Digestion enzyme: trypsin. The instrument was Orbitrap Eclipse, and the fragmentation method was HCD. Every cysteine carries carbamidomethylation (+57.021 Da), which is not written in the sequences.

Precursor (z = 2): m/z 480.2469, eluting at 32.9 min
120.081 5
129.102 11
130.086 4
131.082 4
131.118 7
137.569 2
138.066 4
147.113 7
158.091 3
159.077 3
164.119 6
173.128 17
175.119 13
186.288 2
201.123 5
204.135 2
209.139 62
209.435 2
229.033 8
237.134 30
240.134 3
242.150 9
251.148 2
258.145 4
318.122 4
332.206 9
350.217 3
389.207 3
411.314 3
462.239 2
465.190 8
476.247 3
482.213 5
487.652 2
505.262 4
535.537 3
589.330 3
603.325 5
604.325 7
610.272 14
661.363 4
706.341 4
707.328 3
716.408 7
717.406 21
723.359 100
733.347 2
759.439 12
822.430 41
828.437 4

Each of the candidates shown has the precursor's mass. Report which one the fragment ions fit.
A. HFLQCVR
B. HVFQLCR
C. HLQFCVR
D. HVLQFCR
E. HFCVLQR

HVLQFCR (D).

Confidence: confident
Peak annotations: imm F = 120.081 | y_1-NH3 = 158.091 | y_1 = 175.119 | a_2 = 209.139 | b_2 = 237.134 | int(LQ) = 242.150 | y_2-NH3 = 318.122 | b_3-H2O = 332.206 | b_3 = 350.217 | y_3-NH3 = 465.190 | y_3 = 482.213 | y_4 = 610.272 | y_5-NH3 = 706.341 | y_5 = 723.359 | y_6 = 822.430